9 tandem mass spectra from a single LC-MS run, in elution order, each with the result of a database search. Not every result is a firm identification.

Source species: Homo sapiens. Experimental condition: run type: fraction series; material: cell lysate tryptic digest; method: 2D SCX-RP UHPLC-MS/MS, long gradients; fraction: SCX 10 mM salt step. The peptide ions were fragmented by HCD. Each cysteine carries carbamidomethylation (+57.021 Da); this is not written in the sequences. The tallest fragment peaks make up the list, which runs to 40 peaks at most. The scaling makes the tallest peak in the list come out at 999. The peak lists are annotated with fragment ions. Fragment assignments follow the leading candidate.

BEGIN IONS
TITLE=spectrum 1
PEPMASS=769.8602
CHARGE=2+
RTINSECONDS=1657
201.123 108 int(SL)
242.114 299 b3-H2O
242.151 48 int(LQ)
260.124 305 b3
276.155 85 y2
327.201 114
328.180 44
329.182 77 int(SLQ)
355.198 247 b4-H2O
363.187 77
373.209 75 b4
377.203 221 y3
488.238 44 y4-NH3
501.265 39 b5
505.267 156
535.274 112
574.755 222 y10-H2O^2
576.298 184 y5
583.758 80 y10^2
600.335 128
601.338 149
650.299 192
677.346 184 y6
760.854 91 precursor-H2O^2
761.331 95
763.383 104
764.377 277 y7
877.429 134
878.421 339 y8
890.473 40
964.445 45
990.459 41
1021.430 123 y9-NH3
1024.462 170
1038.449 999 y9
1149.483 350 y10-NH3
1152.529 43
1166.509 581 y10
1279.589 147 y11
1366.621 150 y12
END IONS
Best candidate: TASLQCNSTAQTEK (confidence 0.99)
Mass error: +1.0 ppm
Species: Homo sapiens

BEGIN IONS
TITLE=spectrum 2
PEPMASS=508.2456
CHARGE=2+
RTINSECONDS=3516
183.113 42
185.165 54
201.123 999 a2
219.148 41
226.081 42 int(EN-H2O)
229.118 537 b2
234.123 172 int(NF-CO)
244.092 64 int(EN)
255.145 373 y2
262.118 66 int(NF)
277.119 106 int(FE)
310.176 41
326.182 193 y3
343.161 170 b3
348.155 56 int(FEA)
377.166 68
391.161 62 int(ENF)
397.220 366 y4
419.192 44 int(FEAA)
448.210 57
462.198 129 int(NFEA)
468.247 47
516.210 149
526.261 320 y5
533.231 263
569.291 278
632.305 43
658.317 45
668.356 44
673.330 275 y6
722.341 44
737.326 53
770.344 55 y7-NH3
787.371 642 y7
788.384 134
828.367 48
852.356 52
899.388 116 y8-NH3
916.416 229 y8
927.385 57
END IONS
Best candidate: VENFEAAVH (confidence 0.99)
Mass error: -0.4 ppm
Species: Homo sapiens

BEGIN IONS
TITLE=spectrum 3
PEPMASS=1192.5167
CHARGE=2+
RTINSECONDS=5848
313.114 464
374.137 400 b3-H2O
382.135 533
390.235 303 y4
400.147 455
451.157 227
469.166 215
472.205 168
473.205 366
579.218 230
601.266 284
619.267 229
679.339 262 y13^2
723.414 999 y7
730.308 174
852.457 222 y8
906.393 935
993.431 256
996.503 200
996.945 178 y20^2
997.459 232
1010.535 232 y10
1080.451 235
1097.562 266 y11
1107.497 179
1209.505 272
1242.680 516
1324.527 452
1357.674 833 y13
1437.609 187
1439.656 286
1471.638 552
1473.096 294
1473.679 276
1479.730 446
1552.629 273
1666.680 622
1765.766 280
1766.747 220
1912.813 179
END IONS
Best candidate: [Acetyl]-EGYGFGSGDDPYSSAEPHVSGVK (confidence 0.90)
Mass error: -2.2 ppm
Species: Homo sapiens

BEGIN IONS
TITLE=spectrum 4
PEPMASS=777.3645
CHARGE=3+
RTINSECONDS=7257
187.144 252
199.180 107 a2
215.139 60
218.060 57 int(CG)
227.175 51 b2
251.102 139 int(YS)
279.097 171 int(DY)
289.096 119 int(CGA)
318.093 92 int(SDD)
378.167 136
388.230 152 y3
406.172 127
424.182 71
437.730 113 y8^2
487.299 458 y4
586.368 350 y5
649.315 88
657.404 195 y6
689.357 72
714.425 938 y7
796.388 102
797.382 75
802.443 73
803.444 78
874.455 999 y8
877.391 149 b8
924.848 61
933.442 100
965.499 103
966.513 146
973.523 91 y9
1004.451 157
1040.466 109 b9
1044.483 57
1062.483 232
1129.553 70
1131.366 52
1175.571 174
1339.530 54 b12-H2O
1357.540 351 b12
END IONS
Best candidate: LIGESFDDYSDDVCGAVVNVR (confidence 0.99)
Mass error: +7.9 ppm
Species: Homo sapiens

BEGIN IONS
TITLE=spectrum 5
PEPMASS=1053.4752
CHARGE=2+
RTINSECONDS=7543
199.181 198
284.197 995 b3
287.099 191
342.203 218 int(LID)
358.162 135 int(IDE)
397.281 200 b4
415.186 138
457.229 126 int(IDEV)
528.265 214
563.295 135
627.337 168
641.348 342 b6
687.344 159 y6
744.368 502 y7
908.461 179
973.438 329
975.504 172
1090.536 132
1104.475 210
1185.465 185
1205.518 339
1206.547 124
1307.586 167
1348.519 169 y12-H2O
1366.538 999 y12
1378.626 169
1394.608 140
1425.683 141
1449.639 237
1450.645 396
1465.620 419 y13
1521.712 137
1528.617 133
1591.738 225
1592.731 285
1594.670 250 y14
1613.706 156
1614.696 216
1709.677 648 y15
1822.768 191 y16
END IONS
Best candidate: AVLIDEVCTMN[Deamidated]DGPHSALY (confidence 0.75); AVLIDEVCTMNDGPHSALY as its M+1 isotope (confidence 0.15)
Species: Homo sapiens

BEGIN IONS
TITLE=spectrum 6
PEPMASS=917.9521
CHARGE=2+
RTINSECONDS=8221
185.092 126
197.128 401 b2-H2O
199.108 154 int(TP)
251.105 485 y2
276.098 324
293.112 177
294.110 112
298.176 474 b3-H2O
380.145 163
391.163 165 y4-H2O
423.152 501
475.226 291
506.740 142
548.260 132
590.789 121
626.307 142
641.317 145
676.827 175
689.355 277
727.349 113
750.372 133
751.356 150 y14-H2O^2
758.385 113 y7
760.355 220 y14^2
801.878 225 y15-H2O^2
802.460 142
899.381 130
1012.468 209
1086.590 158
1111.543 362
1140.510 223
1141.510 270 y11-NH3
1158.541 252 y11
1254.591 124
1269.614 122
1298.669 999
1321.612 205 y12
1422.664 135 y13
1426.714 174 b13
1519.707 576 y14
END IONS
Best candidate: LTTPTYGDLN[Deamidated]HLVSATM (confidence 0.90)
Mass error: +4.2 ppm

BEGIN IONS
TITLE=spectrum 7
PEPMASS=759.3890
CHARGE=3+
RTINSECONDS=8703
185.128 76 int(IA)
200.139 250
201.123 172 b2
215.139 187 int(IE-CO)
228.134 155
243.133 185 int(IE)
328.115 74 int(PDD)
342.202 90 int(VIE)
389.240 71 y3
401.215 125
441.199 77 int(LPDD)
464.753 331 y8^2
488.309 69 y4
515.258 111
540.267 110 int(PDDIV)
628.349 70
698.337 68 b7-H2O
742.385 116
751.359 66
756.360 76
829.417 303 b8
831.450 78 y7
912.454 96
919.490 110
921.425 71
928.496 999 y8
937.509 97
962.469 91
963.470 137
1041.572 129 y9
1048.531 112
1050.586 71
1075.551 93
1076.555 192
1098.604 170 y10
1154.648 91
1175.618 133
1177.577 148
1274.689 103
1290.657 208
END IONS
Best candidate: SIADSIELEGYGLPDDIVIEK (confidence 0.90)
Mass error: -0.9 ppm
Species: Homo sapiens

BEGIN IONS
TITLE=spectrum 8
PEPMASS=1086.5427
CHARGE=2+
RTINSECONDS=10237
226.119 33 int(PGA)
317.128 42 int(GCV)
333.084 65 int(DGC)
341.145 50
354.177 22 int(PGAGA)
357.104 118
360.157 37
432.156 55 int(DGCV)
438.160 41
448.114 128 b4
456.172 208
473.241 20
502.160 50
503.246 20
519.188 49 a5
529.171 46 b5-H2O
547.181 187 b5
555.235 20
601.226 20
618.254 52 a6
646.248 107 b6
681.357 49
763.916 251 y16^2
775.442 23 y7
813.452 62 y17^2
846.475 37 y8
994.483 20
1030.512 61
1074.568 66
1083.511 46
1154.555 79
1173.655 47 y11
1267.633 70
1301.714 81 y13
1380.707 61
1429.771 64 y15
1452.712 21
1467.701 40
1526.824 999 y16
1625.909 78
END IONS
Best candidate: DDGCVVPGAGAVEVAMAEALIK (confidence 0.90)
Mass error: +4.9 ppm
Species: Homo sapiens

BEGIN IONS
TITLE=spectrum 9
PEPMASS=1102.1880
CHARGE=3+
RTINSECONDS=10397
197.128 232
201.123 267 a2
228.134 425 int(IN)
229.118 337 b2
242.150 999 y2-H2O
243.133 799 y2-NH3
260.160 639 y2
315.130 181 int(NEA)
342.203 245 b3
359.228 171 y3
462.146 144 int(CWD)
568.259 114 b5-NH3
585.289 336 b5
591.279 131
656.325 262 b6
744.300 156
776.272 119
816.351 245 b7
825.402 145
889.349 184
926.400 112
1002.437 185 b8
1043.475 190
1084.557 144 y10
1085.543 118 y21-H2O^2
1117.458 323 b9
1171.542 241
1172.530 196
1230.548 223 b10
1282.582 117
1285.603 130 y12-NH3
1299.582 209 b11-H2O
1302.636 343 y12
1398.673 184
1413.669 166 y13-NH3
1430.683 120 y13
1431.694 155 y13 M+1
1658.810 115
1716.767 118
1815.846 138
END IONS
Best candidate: DLINEACWDISSSGVNLQSMDSSHVSLVQL (confidence 0.90)
Mass error: +1.0 ppm
Species: Homo sapiens